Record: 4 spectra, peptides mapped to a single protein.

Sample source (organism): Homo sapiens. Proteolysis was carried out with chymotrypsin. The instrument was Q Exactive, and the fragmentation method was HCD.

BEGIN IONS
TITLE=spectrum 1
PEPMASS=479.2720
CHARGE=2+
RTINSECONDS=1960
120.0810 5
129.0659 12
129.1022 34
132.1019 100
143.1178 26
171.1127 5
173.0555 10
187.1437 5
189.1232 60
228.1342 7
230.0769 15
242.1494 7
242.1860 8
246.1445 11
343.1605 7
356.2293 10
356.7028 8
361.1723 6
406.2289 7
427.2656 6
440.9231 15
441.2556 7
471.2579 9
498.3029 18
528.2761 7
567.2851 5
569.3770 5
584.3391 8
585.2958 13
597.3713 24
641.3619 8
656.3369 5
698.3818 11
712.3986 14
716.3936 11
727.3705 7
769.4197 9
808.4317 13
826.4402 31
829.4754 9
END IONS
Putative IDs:
1) GALKGAVDGGL, very high, 99%
Annotation:
129.0659: b2
132.1019: y1
171.1127: y2-H2O
173.0555: internal DG
189.1232: y2
228.1342: y3-H2O
230.0769: internal DGG
242.1494: b3
242.1860: internal LK
246.1445: y3
343.1605: y4-H2O
356.2293: internal KGAV
356.7028: b8++
361.1723: y4
427.2656: b5
498.3029: b6
569.3770: a7
597.3713: b7
698.3818: y8-H2O
712.3986: b8
716.3936: y8
769.4197: b9
808.4317: b10-H2O
826.4402: b10
829.4754: y9

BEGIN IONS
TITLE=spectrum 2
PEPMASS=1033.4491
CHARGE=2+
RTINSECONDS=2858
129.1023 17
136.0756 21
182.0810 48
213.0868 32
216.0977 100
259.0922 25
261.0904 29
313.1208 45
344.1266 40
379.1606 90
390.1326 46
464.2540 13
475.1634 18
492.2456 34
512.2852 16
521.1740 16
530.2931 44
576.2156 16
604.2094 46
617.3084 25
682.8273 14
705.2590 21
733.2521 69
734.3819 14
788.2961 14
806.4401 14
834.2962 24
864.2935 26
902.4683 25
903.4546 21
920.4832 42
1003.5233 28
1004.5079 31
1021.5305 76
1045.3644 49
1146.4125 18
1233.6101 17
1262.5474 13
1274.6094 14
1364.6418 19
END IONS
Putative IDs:
1) SQYIKNSVTPDMMEEMY, very high, 99%
Annotation:
136.0756: imm(Y)
182.0810: y1
213.0868: internal PD
216.0977: b2
259.0922: internal EE
261.0904: internal ME
313.1208: y2
344.1266: internal PDM
379.1606: b3
390.1326: internal MEE
492.2456: b4
521.1740: internal MMEE
604.2094: internal PDMME
617.3084: b11++
682.8273: b12++
733.2521: internal PDMMEE
734.3819: b6
902.4683: b8-H2O
903.4546: b8-NH3
920.4832: b8
1003.5233: b9-H2O
1004.5079: b9-NH3
1021.5305: b9
1045.3644: y8
1146.4125: y9
1233.6101: b11
1364.6418: b12

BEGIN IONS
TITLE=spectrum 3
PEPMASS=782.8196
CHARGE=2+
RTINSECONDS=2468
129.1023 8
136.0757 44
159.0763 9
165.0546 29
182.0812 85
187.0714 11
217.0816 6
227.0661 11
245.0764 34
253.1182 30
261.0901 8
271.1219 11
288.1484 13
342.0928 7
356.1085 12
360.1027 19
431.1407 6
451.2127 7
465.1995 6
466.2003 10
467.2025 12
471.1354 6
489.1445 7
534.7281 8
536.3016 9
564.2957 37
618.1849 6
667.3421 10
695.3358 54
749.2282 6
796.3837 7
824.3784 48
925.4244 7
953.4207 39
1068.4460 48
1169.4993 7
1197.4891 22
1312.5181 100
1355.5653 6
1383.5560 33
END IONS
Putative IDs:
1) MRYLMEEDEDAY, very high, 99%
Annotation:
136.0757: imm(Y)
159.0763: internal DA-CO
182.0812: y1
187.0714: internal DA
217.0816: internal ED-CO
227.0661: internal ED-H2O
245.0764: internal ED
253.1182: y2
261.0901: internal ME
271.1219: b2-NH3
288.1484: b2
342.0928: internal DED-H2O
360.1027: internal DED
431.1407: internal DEDA
451.2127: b3
489.1445: internal EDED
534.7281: b8++
536.3016: a4
564.2957: b4
667.3421: a5
695.3358: b5
796.3837: a6
824.3784: b6
925.4244: a7
953.4207: b7
1068.4460: b8
1169.4993: a9
1197.4891: b9
1312.5181: b10
1355.5653: a11
1383.5560: b11

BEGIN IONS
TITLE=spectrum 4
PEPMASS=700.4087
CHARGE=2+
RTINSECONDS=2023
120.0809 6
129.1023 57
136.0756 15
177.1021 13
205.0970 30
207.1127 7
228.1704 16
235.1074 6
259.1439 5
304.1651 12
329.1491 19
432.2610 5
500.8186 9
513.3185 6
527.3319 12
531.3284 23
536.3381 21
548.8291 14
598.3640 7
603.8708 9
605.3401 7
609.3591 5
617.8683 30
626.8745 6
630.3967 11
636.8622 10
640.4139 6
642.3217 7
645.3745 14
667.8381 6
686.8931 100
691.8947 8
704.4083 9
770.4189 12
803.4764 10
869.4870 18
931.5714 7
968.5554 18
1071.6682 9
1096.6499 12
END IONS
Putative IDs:
1) GFVKVVKNKAYF, very high, 99%
Annotation:
120.0809: imm(F)
136.0756: imm(Y)
177.1021: a2
205.0970: b2
207.1127: internal AY-CO
228.1704: internal VK
235.1074: internal AY
304.1651: b3
329.1491: y2
432.2610: b4
500.8186: b9++
513.3185: b5-H2O
527.3319: b10-H2O++
531.3284: b5
536.3381: b10++
548.8291: y9++
598.3640: y10++
609.3591: b11-NH3++
617.8683: b11++
630.3967: b6
642.3217: y5
691.8947: precursor-NH3++
770.4189: y6
869.4870: y7
968.5554: y8
1071.6682: b10
1096.6499: y9

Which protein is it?
Large ribosomal subunit protein uL18 (RPL5, P46777).

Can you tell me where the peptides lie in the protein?
GFVKVVKNKAYF (2-13), GALKGAVDGGL (161-171), MRYLMEEDEDAY (208-219), SQYIKNSVTPDMMEEMY (224-240).

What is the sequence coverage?
18% of the sequence (52 out of 297 residues).